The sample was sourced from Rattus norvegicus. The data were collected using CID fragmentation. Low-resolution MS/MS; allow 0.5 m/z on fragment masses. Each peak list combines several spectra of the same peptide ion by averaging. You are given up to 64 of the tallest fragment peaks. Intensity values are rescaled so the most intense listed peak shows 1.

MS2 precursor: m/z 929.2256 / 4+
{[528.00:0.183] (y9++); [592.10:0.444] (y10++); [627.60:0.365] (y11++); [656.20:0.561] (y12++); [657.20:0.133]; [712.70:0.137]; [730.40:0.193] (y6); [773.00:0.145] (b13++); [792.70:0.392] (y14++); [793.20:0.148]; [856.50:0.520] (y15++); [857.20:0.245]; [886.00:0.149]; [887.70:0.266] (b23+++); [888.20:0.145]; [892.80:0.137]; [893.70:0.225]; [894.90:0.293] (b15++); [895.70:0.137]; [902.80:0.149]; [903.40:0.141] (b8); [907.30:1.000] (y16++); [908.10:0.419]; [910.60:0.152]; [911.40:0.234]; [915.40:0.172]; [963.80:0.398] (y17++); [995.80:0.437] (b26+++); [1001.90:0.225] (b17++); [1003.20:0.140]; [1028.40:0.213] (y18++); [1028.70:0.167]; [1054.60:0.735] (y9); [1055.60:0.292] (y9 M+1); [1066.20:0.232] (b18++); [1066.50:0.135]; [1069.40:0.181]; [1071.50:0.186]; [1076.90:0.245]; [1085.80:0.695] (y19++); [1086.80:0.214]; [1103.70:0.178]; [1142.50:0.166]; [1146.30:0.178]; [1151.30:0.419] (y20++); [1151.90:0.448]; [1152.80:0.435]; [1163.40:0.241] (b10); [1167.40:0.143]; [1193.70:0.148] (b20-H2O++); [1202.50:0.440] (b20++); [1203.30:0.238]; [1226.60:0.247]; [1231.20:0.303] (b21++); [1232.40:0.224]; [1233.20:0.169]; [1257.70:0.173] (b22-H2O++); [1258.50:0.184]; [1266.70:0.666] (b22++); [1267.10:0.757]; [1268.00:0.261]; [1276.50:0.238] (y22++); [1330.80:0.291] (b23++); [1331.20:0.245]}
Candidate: DTSQDKLDFISYMDELTQC(cam)IGAKPNIPLLFLK
Confidence: 0.99
Other contenders: none found
Mods: carbamidomethylation on C19
Chemical formula: C167H265N39O52S2
From protein: Dimethylaniline monooxygenase [N-oxide-forming] 4 (Fmo4, Q8K4B7)
Protein positions: 421-452
Species: Rattus norvegicus
Stretches of unproven order: D1-D8, F9-I10, S11-Y12, C19-I20, P24-I26, P27-K32